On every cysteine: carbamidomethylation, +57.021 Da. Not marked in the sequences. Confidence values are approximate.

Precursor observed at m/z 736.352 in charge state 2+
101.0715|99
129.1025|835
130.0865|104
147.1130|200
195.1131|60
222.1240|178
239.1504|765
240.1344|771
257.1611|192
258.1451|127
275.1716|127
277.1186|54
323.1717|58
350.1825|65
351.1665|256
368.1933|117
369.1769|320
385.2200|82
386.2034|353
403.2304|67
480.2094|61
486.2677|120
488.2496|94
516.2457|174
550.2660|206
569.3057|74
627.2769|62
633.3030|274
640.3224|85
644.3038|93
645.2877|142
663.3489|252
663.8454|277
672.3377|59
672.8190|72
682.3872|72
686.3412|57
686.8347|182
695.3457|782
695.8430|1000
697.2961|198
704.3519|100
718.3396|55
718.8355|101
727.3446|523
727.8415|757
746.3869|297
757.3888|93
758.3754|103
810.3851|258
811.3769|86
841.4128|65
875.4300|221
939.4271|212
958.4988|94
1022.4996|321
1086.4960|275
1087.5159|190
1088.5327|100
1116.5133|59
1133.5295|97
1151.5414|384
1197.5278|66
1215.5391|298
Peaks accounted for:
147.1130: y1
275.1716: y2
403.2304: y3
550.2660: y4
697.2961: y5
810.3851: y6
939.4271: y7
1086.4960: y8
1215.5391: y9
257.1611: b2
386.2034: b3
1197.5278: b9
129.1025: y1-H2O
130.0865: y1-NH3
258.1451: y2-NH3
385.2200: y3-H2O
486.2677: y4-CH4SO
633.3030: y5-CH4SO
746.3869: y6-CH4SO
875.4300: y7-CH4SO
1022.4996: y8-CH4SO
1151.5414: y9-CH4SO
239.1504: b2-H2O
240.1344: b2-NH3
368.1933: b3-H2O
369.1769: b3-NH3
516.2457: b4-NH3
644.3038: b5-H2O
645.2877: b5-NH3
757.3888: b6-H2O
758.3754: b6-NH3
1133.5295: b9-CH4SO
101.0715: a1
704.3519: p-CH4SO 2+
727.3446: p-H2O 2+
727.8415: p-NH3 2+
277.1186: internal EF
Top candidate: QKEFELM(ox)M(ox)QQK - secure, 99%
Calculated monoisotopic mass: 1470.6847 Da
From protein: Guanylate-binding protein 2 (Gbp2, Q9Z0E6)
Species: Mus musculus
Precursor neutral mass: 1470.689 Da
Order taken from the database: Q1-K2

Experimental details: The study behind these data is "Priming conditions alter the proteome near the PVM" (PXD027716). Source organism: Mus musculus. Conditions of this sample: strain: T. gondii ME49 expressing GFP and luciferase; material: bone marrow-derived dendritic cells; treatment: Toxoplasma gondii infection; time: 2 h post-infection. Cleaved with trypsin. Fragment spectra were generated by HCD and measured on Q Exactive HF.